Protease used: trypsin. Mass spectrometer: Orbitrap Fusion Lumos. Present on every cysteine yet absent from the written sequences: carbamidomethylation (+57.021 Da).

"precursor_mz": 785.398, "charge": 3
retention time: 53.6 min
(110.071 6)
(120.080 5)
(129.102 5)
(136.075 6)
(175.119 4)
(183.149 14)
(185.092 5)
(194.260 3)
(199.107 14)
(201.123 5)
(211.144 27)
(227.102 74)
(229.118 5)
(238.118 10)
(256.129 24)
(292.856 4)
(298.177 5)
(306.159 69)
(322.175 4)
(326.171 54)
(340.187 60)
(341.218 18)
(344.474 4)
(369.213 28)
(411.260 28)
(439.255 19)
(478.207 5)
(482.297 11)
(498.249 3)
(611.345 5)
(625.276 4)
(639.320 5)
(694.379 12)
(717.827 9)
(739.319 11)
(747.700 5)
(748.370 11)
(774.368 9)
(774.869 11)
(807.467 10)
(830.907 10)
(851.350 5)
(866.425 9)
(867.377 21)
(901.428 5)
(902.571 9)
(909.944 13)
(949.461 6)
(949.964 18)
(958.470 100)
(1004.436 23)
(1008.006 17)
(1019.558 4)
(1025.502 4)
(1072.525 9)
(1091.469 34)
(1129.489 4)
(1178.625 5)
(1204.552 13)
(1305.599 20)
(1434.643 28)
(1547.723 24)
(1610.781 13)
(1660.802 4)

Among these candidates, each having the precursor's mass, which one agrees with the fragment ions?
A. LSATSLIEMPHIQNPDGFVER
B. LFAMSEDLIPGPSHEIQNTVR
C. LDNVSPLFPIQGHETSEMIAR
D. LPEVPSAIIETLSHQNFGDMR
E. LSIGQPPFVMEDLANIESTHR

Choice D (LPEVPSAIIETLSHQNFGDMR). In terms of matched b and y ions, the counts are 2 for A, 2 for B, 2 for C, 26 for D and 2 for E.

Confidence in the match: 0.99
Fragment ions: y1 175.119, y2 306.159, y4 478.207, y5 625.276, y6 739.319, y7 867.377, y8 1004.436, y9 1091.469, y10 1204.552, y11 1305.599, y12 1434.643, y12^2+ 717.827, y13 1547.723, y13^2+ 774.368, y14 1660.802, y14^2+ 830.907, y15^2+ 866.425, y16^2+ 909.944, y17^2+ 958.470, y18^2+ 1008.006, y19^2+ 1072.525, y20^3+ 747.700, b2 211.144, b3 340.187, b4 439.255, b7 694.379, b8 807.467, y16-NH3^2+ 901.428, y17-H2O^2+ 949.461, y17-NH3^2+ 949.964, b3-H2O 322.175, a2 183.149, a4 411.260, int. PS 185.092, int. PE-CO 199.107, int. LS 201.123, int. PE 227.102, int. EV 229.118, int. PSA-H2O 238.118, int. PSA 256.129, int. PEV 326.171, int. PSAI 369.213, int. PSAII 482.297, imm H 110.071, imm F 120.080, y13^2+ isotope 774.869